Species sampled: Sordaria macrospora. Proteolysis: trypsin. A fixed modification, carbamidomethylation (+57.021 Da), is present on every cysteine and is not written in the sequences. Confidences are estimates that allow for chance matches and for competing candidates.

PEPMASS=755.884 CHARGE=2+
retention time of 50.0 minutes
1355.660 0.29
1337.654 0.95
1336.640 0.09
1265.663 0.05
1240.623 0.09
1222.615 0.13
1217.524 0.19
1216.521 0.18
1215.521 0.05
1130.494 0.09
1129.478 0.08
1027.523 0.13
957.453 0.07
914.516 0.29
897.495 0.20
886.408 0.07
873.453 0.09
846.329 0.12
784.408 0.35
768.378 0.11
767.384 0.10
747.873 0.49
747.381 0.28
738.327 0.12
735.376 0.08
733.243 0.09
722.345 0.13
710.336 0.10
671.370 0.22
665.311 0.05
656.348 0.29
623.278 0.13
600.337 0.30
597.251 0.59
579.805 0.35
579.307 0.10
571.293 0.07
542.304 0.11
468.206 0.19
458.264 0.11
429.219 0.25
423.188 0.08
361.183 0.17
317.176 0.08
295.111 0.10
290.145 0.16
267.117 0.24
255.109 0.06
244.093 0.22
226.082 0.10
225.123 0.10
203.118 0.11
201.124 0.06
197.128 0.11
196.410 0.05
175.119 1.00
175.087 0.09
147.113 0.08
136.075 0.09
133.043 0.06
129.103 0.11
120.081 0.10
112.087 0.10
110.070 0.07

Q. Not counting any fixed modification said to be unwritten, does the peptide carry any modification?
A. Reportable modification: yes; cyclisation to pyroglutamate on the N-terminus.

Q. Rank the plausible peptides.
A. (-17.03)-QLENEIQNIRDR
Confidence: confident

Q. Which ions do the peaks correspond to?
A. 175.119 [y1], 597.251 [b5], 784.408 [y6-NH3], 656.348 [y5-NH3], 914.516 [y7], 429.219 [y3-NH3], 897.495 [y7-NH3], 468.206 [b4], 290.145 [y2], 197.128 [a2], 542.304 [y4-NH3], 579.307 [y9^2+], 112.087 [immonium R-NH3], 225.123 [b2], 710.336 [b6], 1336.640 [b11]
Probable co-eluting peptide: M(+15.99)FSGDAYVFDGER, 2+, precursor 755.32. Ions: 295.111 [b2], 361.183 [y3], 623.278 [y5], 722.345 [y6], 1215.521 [y11]